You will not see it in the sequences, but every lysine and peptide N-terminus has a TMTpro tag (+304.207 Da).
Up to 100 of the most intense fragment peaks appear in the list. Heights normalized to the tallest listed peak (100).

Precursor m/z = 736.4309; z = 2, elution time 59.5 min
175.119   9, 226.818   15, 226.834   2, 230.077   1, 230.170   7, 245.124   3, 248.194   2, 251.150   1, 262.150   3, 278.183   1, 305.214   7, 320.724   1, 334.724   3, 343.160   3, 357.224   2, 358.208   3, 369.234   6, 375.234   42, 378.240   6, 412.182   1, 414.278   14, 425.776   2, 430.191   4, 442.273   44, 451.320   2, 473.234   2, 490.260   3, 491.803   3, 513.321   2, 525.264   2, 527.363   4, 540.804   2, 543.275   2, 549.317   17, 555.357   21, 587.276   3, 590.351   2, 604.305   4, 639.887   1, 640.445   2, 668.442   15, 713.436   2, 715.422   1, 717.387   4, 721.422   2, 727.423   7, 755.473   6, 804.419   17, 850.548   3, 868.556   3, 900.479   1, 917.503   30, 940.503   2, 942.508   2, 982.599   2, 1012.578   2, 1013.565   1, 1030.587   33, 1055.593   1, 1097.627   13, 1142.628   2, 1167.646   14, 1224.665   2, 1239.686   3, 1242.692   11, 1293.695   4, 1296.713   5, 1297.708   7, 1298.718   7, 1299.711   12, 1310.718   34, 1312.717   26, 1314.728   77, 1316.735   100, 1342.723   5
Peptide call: HIISINDLSR
How sure: confident
Modified residues: only the fixed ones
Chemical formula: C58[13C]7H111N17[15N]2O19
Monoisotopic mass: 1470.8479 Da
Intensity explained: 47%
Backbone bonds with an ion: 9 of 9
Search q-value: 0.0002
Measured neutral mass: 1470.847 Da
Identified fragments: y1 175.12 | int ND 230.08 | y2-NH3 245.12 | y2 262.15 | tag ion 305.21 | int IND 343.16 | y3-H2O 357.22 | y3-NH3 358.21 | y3 375.23 | a1 414.28 | b5-H2O++ 425.78 | int SIND 430.19 | b1 442.27 | y4-NH3 473.23 | y4 490.26 | b6++ 491.80 | a2 527.36 | b7-NH3++ 540.80 | b7++ 549.32 | b2 555.36 | y5-NH3 587.28 | y5 604.31 | a3 640.45 | b3 668.44 | y6 717.39 | prec-H2O++ 727.42 | b4 755.47 | y7 804.42 | b5-H2O 850.55 | b5 868.56 | y8-NH3 900.48 | y8 917.50 | b6 982.60 | y9-H2O 1012.58 | y9-NH3 1013.57 | y9 1030.59 | b7 1097.63

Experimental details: The peptides come from proteins digested with trypsin. Measurements were performed with Orbitrap Fusion Lumos as the instrument.